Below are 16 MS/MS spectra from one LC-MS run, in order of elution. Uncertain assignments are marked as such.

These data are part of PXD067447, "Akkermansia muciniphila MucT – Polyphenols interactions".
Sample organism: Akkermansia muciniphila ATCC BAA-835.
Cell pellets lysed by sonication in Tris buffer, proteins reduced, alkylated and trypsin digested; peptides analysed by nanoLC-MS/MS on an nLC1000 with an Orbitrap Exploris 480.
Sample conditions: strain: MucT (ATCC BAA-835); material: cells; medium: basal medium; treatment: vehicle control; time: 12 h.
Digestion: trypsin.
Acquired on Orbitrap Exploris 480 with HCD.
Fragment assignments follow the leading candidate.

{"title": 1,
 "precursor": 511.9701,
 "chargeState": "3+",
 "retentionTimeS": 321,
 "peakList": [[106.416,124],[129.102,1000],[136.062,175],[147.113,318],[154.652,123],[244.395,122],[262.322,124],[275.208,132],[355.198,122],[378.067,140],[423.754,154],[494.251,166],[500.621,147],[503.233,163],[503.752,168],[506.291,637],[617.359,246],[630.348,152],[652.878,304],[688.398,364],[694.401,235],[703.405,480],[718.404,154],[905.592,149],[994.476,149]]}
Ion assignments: none
Possible sequences: no peptide assigned
Neutral mass: 1532.888 Da

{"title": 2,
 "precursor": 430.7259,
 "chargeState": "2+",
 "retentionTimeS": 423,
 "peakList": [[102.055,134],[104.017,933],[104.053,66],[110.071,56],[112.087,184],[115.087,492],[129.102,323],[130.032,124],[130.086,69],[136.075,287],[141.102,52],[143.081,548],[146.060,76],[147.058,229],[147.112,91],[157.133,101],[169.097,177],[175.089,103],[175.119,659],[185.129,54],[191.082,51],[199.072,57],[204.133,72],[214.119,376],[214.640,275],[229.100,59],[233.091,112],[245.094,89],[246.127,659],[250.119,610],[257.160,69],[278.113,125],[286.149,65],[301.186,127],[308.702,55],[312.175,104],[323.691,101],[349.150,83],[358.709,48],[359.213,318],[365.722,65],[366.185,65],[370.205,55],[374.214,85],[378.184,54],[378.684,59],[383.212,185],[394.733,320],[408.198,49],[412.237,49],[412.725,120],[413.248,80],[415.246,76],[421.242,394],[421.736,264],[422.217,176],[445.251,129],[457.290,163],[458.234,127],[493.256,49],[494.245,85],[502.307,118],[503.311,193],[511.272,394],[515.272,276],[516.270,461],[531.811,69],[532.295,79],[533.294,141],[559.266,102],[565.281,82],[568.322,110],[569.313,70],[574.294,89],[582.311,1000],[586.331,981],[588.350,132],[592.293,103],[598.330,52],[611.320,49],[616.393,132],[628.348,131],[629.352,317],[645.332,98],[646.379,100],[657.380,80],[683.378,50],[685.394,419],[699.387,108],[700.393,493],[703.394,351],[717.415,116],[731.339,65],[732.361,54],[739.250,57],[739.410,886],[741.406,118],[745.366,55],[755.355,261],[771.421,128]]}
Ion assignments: none
Possible sequences: no reliable match
Neutral mass: 859.437 Da
Some peaks fit a peptide that may have been co-isolated: ESAEAAGAR, charge 2, m/z 431.21; its peaks: y1 (175.12) | y4 (374.21) | y5 (445.25) | y6 (574.29) | y7 (645.33) | y8 (732.36)

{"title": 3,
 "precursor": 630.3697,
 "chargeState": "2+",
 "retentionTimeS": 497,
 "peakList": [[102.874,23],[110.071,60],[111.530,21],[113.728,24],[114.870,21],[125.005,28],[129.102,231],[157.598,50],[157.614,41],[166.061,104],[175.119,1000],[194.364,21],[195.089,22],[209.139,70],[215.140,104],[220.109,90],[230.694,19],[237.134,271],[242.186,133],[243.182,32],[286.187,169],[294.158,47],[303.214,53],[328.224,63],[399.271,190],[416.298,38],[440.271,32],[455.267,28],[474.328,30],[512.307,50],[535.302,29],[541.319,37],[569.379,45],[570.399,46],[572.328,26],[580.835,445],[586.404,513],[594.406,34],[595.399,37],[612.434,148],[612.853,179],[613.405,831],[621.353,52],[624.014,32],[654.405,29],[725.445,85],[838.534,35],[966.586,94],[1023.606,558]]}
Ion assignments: none
Possible sequences: unassigned
Neutral mass: 1258.725 Da

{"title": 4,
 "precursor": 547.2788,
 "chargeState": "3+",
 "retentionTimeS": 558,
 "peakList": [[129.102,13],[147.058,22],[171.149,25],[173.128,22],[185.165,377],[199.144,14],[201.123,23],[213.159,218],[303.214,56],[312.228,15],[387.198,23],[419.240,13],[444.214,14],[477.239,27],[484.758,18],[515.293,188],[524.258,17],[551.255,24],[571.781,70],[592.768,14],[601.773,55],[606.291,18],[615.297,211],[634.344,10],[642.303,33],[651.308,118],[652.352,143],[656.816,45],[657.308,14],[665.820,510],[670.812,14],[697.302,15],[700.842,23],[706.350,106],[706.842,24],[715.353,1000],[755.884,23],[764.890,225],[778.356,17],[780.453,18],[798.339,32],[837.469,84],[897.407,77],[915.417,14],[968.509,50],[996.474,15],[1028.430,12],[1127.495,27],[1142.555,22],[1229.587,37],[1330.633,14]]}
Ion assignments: b11++ (551.26) | y12-H2O++ (634.34) | y15-H2O++ (755.88) | y15++ (764.89)
Possible sequences: {"[Gln->pyro-Glu]-QGEGGIERFGSVPPAR": 0.25, "TRLGSASEFRDSQGK at M+1": 0.15}
More than one peptide fits the precursor and some of the fragments.
Neutral mass: 1638.815 Da

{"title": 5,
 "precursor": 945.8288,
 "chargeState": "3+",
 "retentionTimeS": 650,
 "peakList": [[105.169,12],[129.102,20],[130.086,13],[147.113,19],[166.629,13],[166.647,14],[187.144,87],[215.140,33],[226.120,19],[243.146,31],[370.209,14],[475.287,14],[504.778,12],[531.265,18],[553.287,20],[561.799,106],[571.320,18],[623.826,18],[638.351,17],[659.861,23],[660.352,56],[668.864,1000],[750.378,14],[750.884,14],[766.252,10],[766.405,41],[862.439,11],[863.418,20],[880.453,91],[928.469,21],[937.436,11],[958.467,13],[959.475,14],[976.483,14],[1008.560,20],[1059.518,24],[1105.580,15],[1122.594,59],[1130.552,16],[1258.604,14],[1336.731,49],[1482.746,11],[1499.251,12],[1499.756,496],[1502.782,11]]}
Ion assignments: none
Possible sequences: none found
Neutral mass: 2834.465 Da

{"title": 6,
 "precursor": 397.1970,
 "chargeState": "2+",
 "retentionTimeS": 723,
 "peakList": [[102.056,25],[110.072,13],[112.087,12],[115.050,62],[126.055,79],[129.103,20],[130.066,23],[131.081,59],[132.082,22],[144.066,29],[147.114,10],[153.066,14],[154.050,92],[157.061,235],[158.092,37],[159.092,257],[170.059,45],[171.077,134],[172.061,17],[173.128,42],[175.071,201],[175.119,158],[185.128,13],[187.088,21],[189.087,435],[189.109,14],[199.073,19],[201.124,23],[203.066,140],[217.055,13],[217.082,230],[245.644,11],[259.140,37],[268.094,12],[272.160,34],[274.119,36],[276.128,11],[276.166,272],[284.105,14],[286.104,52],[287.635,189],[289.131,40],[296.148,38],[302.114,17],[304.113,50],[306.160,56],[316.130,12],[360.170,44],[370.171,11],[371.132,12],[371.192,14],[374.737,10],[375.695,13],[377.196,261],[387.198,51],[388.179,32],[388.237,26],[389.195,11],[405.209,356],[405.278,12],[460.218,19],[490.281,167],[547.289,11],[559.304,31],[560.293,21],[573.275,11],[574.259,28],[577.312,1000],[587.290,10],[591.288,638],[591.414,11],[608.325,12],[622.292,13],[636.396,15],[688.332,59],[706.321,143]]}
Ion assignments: Imm-E (102.06) | Imm-R-NH3 (112.09) | y1-NH3 (158.09) | int(SL-CO) (173.13) | y1 (175.12) | int(LA) (185.13) | a2 (189.09) | b2-H2O (199.07) | int(SL) (201.12) | b2 (217.08) | y4++ (245.64) | int(SLA) (272.16) | b3-H2O (286.10) | y2-NH3 (289.13) | b3 (304.11) | y2 (306.16) | y3-NH3 (360.17) | y3 (377.20) | y4 (490.28) | y5-H2O (559.30) | y5 (577.31)
Possible sequences: {"SESLAMR": 0.90}
Elemental formula: C31H56N10O12S; Precursor mass error: -0.7 ppm; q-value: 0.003; Neutral mass: 792.379 Da; Residues whose order the peaks leave open: S1-E2

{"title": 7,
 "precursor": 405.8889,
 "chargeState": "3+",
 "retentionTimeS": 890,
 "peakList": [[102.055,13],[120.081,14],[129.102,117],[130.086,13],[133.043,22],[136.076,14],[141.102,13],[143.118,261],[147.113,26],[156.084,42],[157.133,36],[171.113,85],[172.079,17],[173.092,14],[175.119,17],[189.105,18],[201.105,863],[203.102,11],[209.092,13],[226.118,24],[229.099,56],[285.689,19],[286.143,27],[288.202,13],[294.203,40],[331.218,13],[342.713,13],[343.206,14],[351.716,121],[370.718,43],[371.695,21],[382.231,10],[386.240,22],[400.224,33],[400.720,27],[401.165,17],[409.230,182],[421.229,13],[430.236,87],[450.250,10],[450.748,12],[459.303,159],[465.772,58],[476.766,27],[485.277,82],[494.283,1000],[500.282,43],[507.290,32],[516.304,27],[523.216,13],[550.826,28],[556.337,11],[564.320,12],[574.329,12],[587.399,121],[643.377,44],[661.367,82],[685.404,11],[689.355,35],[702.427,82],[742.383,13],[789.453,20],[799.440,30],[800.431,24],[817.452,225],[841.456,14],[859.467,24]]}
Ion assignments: none
Possible sequences: no confident match
Neutral mass: 1214.645 Da

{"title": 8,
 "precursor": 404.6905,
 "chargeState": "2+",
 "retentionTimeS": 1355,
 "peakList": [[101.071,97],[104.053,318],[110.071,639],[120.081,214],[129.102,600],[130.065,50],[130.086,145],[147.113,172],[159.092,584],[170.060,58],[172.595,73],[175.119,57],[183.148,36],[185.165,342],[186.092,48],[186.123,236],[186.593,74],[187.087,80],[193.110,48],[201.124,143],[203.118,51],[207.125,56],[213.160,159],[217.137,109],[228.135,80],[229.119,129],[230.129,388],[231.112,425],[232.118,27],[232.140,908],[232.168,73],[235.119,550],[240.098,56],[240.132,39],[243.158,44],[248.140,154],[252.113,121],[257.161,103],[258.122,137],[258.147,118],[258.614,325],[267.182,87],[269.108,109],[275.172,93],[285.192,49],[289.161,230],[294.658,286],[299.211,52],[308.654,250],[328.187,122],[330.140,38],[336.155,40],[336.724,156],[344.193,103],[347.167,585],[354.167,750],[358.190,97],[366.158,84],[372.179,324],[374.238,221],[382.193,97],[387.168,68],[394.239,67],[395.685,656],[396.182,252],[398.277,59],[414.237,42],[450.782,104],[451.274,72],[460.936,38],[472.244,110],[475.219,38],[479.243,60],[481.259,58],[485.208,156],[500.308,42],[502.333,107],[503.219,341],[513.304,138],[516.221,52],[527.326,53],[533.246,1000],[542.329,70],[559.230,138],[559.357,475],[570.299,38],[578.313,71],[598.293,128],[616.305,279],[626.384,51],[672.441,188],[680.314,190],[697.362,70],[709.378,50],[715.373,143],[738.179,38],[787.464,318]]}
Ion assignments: none
Possible sequences: no reliable match
Neutral mass: 807.366 Da
Some peaks fit a peptide that may have been co-isolated: HPHMIVLDLGKVQK, charge 4, m/z 404.49; its peaks: y1 (147.11) | b2 (235.12) | y2 (275.17) | b3 (372.18) | y3 (374.24) | y4 (502.33) | b4 (503.22) | y5 (559.36) | b5 (616.31) | y6 (672.44) | b6 (715.37) | y7 (787.46)

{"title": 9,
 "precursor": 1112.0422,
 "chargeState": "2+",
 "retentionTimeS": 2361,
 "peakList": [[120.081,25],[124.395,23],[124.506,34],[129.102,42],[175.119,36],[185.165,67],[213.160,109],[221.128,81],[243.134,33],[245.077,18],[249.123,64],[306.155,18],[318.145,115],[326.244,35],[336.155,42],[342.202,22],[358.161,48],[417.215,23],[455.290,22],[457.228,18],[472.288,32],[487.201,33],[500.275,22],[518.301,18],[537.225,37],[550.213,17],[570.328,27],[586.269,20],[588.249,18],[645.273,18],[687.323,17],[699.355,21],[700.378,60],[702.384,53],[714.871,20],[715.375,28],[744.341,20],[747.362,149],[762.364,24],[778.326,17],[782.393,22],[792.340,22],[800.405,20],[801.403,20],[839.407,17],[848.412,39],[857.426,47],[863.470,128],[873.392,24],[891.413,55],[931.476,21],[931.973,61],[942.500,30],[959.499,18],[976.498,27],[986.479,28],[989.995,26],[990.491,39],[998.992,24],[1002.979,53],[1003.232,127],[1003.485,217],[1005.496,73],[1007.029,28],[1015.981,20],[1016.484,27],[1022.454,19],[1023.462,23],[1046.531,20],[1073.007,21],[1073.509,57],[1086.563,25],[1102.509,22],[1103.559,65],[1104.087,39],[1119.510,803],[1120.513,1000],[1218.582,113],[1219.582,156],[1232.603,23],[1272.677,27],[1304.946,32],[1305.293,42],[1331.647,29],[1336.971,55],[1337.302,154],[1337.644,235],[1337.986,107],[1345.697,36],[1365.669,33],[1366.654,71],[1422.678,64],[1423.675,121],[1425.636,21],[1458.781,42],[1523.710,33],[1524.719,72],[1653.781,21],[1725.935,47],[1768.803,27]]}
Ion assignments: none
Possible sequences: unknown
Neutral mass: 2222.070 Da

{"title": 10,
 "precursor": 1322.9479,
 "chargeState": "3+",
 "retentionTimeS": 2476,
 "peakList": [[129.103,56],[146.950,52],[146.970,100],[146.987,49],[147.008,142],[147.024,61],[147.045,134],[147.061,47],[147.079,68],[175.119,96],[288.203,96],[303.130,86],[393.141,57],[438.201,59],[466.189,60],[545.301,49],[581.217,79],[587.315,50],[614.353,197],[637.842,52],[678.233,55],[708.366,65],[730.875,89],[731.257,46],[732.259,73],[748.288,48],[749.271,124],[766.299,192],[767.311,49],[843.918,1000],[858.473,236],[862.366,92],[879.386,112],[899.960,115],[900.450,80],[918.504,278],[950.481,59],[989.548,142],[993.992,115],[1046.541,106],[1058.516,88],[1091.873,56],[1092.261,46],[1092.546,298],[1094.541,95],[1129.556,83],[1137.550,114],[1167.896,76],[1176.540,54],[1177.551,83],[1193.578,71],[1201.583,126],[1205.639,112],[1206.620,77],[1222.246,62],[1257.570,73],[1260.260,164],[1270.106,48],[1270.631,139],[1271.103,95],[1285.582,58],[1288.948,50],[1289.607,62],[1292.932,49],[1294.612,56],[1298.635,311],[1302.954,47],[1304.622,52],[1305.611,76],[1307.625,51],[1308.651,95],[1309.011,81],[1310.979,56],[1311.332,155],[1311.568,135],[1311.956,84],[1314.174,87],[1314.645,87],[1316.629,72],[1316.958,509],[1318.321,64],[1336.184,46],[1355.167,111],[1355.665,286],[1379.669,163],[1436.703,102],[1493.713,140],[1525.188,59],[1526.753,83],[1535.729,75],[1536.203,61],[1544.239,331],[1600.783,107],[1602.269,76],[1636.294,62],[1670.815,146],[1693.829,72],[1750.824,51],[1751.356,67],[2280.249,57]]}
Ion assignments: none
Possible sequences: unidentified
Neutral mass: 3965.822 Da

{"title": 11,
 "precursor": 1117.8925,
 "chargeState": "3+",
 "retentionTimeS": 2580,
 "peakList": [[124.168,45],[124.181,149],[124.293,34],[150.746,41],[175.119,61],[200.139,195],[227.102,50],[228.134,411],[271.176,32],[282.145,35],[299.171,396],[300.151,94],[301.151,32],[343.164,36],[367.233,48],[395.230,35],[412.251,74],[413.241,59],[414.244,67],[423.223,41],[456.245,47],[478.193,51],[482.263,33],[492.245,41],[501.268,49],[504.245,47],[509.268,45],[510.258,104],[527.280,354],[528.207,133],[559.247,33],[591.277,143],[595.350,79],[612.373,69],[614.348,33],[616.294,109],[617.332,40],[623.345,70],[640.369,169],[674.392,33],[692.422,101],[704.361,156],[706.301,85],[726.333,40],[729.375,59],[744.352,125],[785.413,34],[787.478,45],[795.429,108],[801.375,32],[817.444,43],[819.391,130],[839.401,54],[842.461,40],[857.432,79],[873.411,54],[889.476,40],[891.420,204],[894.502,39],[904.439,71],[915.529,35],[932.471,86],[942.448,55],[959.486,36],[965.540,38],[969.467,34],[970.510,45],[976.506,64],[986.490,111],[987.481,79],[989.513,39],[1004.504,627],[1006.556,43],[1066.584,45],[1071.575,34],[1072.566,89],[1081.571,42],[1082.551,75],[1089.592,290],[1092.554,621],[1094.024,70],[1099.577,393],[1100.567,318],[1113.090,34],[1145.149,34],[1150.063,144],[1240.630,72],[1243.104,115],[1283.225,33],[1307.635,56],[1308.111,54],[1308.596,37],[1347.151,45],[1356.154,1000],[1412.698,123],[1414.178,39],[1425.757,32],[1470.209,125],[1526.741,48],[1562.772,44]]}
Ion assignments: none
Possible sequences: no peptide assigned
Neutral mass: 3350.656 Da

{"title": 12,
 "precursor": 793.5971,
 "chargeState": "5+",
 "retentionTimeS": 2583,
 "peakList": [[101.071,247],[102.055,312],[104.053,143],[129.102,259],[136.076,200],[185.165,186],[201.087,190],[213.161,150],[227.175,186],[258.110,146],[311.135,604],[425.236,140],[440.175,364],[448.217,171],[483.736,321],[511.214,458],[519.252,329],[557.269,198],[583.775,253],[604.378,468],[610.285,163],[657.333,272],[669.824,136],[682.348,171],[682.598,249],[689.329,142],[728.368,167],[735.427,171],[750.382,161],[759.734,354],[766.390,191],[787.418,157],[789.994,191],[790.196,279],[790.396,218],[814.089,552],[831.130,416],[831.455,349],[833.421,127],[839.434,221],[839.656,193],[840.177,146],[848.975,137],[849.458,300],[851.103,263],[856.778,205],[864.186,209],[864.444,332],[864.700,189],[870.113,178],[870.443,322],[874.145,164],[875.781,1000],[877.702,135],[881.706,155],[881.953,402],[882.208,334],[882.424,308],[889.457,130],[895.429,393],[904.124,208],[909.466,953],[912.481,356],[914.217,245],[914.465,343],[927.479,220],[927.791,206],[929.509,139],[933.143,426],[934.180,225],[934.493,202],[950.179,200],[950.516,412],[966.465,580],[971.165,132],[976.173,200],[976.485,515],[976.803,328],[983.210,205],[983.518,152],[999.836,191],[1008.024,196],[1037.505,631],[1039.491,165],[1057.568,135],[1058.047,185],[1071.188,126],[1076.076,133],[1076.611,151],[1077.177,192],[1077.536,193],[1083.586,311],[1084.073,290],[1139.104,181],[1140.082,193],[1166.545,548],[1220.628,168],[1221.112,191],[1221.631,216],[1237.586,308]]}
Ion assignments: none
Possible sequences: no reliable match
Neutral mass: 3962.949 Da

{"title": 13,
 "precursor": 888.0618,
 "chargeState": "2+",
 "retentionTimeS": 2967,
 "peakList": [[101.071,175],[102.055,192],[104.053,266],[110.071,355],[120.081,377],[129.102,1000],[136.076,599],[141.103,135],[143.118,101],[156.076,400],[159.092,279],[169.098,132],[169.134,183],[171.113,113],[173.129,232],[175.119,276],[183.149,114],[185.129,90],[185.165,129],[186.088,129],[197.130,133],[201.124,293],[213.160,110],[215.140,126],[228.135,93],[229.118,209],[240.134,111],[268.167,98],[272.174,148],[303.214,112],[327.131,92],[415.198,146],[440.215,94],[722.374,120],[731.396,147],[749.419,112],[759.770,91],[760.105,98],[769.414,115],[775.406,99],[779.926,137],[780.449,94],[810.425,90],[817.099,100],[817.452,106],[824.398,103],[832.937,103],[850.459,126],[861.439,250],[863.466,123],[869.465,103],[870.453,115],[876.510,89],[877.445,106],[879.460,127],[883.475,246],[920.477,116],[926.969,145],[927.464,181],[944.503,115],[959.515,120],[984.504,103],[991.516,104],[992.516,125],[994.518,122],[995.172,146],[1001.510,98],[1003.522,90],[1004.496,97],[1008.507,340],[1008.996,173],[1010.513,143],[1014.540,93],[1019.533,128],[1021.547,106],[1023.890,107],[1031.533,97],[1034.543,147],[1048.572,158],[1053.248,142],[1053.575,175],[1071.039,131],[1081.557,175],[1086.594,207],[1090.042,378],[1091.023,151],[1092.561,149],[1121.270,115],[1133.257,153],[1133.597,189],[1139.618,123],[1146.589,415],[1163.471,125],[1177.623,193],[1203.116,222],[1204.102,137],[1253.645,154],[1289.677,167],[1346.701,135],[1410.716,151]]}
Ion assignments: none
Possible sequences: not identified
Neutral mass: 1774.109 Da

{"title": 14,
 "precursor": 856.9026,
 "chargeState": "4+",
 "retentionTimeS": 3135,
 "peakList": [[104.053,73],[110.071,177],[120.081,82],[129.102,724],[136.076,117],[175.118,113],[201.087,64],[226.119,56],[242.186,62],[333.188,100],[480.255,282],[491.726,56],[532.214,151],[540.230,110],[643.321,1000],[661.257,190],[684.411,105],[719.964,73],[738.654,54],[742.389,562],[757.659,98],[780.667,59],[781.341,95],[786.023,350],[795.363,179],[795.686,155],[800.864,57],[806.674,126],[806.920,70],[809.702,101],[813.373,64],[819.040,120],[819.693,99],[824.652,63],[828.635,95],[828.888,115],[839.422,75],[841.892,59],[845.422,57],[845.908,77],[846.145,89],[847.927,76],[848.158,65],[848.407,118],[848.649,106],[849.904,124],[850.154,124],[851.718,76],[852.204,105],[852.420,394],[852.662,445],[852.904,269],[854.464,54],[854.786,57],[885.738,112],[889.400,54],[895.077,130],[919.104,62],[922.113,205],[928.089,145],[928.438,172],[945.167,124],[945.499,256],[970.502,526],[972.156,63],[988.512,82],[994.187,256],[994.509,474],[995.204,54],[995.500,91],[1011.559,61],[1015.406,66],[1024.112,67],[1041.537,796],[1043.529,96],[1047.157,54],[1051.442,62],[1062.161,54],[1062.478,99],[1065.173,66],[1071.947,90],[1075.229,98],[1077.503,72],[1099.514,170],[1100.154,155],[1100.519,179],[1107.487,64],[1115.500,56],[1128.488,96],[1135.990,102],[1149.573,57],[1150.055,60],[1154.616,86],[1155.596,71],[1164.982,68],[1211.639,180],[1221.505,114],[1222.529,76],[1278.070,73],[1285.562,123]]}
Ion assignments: none
Possible sequences: no peptide assigned
Neutral mass: 3423.581 Da

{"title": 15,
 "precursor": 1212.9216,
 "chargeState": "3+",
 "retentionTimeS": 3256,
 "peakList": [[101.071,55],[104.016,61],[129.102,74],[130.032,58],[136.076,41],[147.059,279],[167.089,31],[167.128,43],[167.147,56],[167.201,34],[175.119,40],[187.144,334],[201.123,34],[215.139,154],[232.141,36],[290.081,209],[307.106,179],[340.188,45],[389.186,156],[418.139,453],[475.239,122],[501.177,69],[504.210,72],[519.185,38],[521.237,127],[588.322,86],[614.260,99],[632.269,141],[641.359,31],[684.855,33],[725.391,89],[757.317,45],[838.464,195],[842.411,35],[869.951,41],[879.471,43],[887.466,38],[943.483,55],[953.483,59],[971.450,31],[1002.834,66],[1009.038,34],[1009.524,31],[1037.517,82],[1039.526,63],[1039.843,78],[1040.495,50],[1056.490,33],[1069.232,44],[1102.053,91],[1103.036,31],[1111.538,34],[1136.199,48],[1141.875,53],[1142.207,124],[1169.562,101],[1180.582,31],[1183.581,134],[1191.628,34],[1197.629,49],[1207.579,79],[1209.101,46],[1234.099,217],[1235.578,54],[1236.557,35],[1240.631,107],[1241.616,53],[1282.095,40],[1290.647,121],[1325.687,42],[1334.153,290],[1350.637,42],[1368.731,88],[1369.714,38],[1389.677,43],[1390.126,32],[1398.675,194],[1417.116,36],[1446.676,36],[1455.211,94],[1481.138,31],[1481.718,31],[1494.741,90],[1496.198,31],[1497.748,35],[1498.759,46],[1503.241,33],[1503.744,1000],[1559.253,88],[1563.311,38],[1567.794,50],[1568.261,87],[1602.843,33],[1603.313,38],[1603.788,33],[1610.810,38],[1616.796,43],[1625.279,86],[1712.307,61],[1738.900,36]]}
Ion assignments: none
Possible sequences: unassigned
Neutral mass: 3635.743 Da

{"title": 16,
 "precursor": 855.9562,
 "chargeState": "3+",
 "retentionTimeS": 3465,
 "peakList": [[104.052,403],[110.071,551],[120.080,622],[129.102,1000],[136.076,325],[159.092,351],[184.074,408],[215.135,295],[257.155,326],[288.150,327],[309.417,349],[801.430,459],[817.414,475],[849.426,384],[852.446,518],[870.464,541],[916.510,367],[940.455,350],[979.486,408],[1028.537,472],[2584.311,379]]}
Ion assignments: none
Possible sequences: unassigned
Neutral mass: 2564.847 Da